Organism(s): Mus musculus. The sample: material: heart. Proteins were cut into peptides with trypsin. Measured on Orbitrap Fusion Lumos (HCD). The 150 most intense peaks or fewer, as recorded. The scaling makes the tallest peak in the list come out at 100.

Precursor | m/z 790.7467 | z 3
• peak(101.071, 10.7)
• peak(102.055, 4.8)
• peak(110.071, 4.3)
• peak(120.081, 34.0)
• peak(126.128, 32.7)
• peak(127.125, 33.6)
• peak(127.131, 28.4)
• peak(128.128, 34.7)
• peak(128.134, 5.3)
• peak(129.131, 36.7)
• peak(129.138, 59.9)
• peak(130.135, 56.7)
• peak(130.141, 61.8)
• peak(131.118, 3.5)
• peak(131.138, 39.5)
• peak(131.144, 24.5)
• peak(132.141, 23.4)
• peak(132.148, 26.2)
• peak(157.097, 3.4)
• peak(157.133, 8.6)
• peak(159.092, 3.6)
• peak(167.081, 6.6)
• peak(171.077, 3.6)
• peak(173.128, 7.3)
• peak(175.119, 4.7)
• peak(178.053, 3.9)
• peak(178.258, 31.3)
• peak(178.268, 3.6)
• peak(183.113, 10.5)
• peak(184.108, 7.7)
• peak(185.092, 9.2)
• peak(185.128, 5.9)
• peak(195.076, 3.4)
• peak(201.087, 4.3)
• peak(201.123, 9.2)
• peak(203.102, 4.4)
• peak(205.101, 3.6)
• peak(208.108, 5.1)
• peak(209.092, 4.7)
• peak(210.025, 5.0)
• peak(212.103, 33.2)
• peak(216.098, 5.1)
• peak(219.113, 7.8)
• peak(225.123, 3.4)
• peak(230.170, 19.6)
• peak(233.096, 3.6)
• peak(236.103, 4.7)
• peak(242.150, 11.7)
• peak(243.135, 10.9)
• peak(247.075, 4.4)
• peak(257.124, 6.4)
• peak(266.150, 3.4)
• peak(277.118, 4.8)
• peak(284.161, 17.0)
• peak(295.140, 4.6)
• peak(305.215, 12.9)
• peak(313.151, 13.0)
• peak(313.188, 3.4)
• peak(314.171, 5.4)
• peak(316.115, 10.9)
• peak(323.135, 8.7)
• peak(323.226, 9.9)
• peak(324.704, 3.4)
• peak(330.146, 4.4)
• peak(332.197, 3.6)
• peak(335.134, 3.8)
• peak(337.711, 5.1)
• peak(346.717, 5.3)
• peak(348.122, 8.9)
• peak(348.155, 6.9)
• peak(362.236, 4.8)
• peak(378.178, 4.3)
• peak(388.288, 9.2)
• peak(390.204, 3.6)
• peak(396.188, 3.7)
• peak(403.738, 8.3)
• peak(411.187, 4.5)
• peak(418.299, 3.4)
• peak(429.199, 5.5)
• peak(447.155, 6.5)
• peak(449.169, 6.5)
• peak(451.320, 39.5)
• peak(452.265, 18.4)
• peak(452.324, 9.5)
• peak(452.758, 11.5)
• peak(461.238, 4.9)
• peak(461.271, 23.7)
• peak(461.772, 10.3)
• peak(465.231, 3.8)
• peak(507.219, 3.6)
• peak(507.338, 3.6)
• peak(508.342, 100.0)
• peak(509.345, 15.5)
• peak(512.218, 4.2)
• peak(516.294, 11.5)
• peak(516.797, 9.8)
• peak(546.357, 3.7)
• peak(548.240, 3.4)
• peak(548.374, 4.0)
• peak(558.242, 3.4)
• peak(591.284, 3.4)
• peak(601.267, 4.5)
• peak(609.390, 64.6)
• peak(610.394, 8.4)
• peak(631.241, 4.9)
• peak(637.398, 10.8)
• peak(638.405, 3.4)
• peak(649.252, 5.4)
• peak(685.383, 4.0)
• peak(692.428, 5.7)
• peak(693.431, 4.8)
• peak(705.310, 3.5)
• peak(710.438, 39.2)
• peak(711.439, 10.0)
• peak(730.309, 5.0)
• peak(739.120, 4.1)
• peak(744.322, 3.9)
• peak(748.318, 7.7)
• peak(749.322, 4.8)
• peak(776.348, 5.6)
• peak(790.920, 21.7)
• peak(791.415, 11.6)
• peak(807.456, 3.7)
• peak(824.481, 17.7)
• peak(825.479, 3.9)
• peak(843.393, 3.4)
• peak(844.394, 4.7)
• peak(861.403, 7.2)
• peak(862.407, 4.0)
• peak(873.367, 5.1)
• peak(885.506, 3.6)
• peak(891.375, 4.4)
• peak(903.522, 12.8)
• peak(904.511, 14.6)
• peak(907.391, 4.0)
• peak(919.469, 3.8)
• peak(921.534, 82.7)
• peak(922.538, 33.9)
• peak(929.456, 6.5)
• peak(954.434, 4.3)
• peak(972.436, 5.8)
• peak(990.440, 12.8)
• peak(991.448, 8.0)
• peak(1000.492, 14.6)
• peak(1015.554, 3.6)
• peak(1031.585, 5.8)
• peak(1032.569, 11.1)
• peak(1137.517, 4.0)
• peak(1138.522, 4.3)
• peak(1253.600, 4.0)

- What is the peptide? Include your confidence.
  VTTMDAELEFAIQPNTTGK(tmtpro), 99%

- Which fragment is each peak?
  y1 at 451.320 | y2 at 508.342 | y3 at 609.390 | y4 at 710.438 | y5 at 824.481 | y6 at 921.534 | y6++ at 461.271 | b2 at 201.123 | b5 at 548.240 | b7 at 748.318 | b8 at 861.403 | b9 at 990.440 | b10 at 1137.517 | y4-H2O at 692.428 | y4-H2O++ at 346.717 | y5-NH3 at 807.456 | y5-H2O++ at 403.738 | y6-H2O at 903.522 | y6-NH3 at 904.511 | y6-H2O++ at 452.265 | y6-NH3++ at 452.758 | y7-H2O at 1031.585 | y7-NH3 at 1032.569 | y7-H2O++ at 516.294 | b2-H2O at 183.113 | b3-H2O at 284.161 | b6-H2O at 601.267 | b7-H2O at 730.309 | b8-H2O at 843.393 | b9-H2O at 972.436 | a2 at 173.128 | internal AI-CO at 157.133 | internal PN-CO at 184.108 | internal TT-H2O at 185.092 | internal AI at 185.128 | internal AE at 201.087 | internal TT at 203.102 | internal TM-CO at 205.101 | internal PN at 212.103 | internal NT at 216.098 | internal FA at 219.113 | internal EL-H2O at 225.123 | internal TM at 233.096 | internal IQ at 242.150 | internal EL at 243.135 | internal MD at 247.075 | internal EF at 277.118 | internal PNT-H2O at 295.140 | internal PNT at 313.151 | internal AIQ at 313.188 | internal AEL at 314.171 | internal DAE at 316.115 | internal EFA-H2O at 330.146 | internal FAI at 332.197 | internal TMD at 348.122 | internal EFA at 348.155 | internal LEF at 390.204 | internal DAEL at 429.199 | internal MDAE at 447.155 | internal TTMD at 449.169 | internal LEFA at 461.238 | imm Q at 101.071 | imm E at 102.055 | imm F at 120.081 | intact tag at 305.215 | tag reporter at 126.128 | tag reporter at 127.125 | tag reporter at 127.131 | tag reporter at 128.128 | tag reporter at 128.134 | tag reporter at 129.131 | tag reporter at 129.138 | tag reporter at 130.135 | tag reporter at 130.141 | tag reporter at 131.138 | tag reporter at 131.144 | tag reporter at 132.141 | tag reporter at 132.148 | y1 M+1 at 452.324 | y6++ M+1 at 461.772 | y2 M+1 at 509.345 | y7-H2O++ M+1 at 516.797 | y3 M+1 at 610.394 | y4-H2O M+1 at 693.431 | y4 M+1 at 711.439 | b7 M+1 at 749.322 | y5 M+1 at 825.479 | b8 M+1 at 862.407 | y6 M+1 at 922.538 | b9 M+1 at 991.448 | b10 M+1 at 1138.522

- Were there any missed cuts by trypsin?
  Missed sites: 0.

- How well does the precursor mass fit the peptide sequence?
  We calculate m/z 790.7442, so the error is +3.1 ppm.

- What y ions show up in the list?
  y1, y2, y3, y4, y5 and y6.